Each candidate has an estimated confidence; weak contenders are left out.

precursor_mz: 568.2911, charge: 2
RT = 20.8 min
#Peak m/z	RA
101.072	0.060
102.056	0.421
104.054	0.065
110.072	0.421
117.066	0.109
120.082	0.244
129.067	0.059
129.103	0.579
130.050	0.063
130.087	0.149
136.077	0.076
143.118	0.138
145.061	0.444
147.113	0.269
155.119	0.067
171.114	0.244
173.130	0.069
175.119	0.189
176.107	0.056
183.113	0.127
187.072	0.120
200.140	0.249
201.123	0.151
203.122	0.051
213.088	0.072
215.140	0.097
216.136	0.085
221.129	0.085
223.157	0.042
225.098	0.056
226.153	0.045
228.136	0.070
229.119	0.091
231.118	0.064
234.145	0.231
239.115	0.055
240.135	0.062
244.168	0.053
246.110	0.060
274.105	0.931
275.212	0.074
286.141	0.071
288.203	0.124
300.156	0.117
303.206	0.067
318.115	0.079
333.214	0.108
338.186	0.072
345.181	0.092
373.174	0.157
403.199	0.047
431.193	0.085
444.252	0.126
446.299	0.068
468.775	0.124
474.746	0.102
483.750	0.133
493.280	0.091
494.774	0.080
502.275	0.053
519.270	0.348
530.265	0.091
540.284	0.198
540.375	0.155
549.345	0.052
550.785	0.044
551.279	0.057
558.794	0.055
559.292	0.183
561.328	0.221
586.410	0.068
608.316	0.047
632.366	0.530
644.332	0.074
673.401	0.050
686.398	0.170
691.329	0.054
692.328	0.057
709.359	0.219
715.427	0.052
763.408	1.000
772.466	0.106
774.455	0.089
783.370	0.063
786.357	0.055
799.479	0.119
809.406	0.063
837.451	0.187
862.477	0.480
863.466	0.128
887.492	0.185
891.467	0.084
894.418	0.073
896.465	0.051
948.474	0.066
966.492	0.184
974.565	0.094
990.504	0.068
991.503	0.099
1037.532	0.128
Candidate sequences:
* SGEVMADLVSK (very strong)
PTMs: none; Formula: C47H82N12O18S; Precursor error: +7.5 ppm; Cleavages seen: 9 of 10; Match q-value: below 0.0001; Observed mass: 1134.568 Da; Order taken from the database: S1-G2
Peak assignments:
102.056 imm E
104.054 imm M
117.066 a2+
129.103 y1-H2O+
130.087 y1-NH3+
145.061 b2+
147.113 y1+
216.136 y2-H2O+
234.145 y2+
246.110 a3+
274.105 b3+
286.141 int GEV
300.156 int ADL
318.115 int MAD
333.214 y3+
345.181 a4+
373.174 b4+
446.299 y4+
559.292 p-H2O++
561.328 y5+
632.366 y6+
763.408 y7+
862.477 y8+

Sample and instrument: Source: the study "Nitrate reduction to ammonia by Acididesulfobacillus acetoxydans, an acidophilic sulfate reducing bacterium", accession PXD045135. The analysed material came from Acididesulfobacillus acetoxydans. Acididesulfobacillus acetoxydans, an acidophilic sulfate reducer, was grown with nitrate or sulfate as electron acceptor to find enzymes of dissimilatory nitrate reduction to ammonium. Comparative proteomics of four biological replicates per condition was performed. Proteins were subjected to digestion with trypsin. Instrument: Orbitrap Exploris 480 (fragmentation by HCD).